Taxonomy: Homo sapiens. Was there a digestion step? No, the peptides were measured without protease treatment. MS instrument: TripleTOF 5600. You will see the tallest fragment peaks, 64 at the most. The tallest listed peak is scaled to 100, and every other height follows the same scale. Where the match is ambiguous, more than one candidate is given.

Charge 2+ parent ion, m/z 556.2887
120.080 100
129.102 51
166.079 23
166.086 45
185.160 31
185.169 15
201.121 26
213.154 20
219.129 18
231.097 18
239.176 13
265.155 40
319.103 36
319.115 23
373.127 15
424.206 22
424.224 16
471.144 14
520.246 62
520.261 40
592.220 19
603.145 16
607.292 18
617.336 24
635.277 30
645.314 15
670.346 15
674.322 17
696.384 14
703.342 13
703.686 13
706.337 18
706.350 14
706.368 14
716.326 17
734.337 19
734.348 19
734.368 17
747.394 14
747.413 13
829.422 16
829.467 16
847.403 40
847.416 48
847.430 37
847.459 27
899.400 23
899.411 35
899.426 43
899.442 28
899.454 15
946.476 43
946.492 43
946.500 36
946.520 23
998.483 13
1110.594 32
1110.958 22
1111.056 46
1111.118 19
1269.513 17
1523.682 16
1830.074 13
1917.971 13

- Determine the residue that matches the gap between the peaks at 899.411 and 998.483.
  Peak-to-peak difference 99.072; matches valine (V), residue mass 99.068.

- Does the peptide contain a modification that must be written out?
  Affirmative: oxidation on M5.

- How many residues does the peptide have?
  Peptide length = 9 residues.

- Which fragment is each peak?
  120.080  imm. F
166.086  y1
185.169  a2
213.154  b2
265.155  y2
424.224  b7 2+
617.336  b5
829.422  b7-H2O
847.416  b7
899.411  y7
946.492  b8
998.483  y8

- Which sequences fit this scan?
  IVKEM[Oxidation]TEVF
Estimated confidence: very strong

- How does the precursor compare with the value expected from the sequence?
  Taking 556.2888 as the calculated m/z, the error equals -0.2 ppm.

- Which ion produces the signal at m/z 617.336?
  Ion b5 is the peak at m/z 617.336: the first 5 residues (IVKEM), charge 1+.

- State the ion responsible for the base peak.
  At m/z 120.080: imm. F, corresponding to the immonium ion of phenylalanine.